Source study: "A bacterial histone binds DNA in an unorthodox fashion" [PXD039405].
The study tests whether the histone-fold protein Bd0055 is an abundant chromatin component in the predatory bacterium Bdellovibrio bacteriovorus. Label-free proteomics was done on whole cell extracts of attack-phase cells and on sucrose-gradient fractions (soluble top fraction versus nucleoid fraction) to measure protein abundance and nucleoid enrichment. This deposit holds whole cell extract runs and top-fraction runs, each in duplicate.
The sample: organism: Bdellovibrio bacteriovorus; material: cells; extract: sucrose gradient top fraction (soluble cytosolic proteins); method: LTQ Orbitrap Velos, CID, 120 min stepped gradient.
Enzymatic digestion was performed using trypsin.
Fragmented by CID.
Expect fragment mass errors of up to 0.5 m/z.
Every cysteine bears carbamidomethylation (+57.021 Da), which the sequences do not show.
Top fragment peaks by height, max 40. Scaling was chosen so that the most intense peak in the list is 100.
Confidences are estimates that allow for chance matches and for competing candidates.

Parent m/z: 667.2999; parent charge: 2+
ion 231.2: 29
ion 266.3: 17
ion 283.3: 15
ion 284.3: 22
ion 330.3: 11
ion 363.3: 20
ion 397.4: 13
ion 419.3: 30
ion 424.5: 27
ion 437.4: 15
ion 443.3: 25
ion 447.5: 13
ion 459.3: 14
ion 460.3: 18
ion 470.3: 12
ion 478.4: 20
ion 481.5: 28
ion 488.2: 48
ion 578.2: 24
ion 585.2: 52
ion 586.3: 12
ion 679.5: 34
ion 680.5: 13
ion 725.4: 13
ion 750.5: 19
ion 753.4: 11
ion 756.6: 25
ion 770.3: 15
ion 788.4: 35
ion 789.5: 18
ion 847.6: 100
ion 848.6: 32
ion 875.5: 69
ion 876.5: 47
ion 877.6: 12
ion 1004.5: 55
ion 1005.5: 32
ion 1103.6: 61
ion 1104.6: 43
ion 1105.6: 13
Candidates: {"TEVESFYDSTR": 0.99}
Calculated monoisotopic mass: 1332.5834 Da
Intensity explained: 42%
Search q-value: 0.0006
Source protein: Flagellar protein FliL (B9G79_14490, A0A1Z3NDK7)
Protein's organism: Bdellovibrio bacteriovorus
Measured neutral mass: 1332.585 Da
Order not fixed by the main ion series: T1-E2, F6-Y7, S9-R11
Interpreted peaks:
b2	231.2
b3	330.3
y3	363.3
b4	459.3
y4-H2O	460.3
y4	478.4
y6	788.4
y6 isotope	789.5
y7	875.5
y7 isotope	876.5
y8	1004.5
y8 isotope	1005.5
y9	1103.6
y9 isotope	1104.6